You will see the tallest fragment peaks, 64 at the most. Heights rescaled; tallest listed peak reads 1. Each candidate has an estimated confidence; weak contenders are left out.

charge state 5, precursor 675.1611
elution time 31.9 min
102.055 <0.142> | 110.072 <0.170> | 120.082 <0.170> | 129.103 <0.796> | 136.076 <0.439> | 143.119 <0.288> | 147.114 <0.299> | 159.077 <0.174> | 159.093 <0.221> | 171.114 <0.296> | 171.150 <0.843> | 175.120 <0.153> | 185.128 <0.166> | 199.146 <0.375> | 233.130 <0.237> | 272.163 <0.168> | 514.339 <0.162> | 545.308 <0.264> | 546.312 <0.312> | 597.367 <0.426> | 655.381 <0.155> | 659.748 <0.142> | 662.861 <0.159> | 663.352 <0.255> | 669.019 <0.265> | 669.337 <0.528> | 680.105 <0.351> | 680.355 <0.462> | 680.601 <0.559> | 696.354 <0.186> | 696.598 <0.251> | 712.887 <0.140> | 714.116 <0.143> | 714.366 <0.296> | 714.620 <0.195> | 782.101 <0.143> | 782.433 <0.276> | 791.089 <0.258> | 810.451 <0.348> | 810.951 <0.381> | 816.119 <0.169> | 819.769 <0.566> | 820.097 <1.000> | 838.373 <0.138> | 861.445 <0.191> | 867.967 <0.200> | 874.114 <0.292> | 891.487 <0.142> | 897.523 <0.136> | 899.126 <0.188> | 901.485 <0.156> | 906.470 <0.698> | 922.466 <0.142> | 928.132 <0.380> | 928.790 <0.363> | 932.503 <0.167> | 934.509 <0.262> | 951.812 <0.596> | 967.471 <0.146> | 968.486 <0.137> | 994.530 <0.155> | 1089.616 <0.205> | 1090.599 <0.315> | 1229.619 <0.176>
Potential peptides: {"VVSALANPYSSADFSKDPVGTGPFKFVEWKK": "90%"}
Modified residues: none
Chemical formula: C158H235N37O45
Theoretical neutral mass: 3370.7238 Da
Mass error: +13.4 ppm
Matched intensity: 40%
Backbone bonds with an ion: 8 of 30
From protein: Periplasmic oligopeptide-binding protein (DEACI_1014, A0A8S0WWL1)
Measured neutral mass: 3370.769 Da
Ions assigned:
imm E 102.055
imm F 120.082
y1-H2O+ 129.103
imm Y 136.076
y1+ 147.114
imm W 159.093
a2+ 171.150
b2+ 199.146
internal SAL 272.163
b7+ 655.381
y14++ 810.451
y14++ M+1 810.951
y22+++ 819.769
y22+++ M+1 820.097
y15++ 867.967
y23+++ 874.114
y24+++ 906.470
b27+++ 928.132

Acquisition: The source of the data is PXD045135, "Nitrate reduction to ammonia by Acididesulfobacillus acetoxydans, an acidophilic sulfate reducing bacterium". The sample derives from Acididesulfobacillus acetoxydans. Recorded for this sample: strain: DSM 29876; material: cells; medium: anoxic basal medium with glycerol and yeast extract; time: mid-exponential phase; treatment: nitrate as electron acceptor (20 mM nitrate). The protein sample was treated with trypsin for digestion. MS instrument: Orbitrap Exploris 480 | fragmentation: HCD.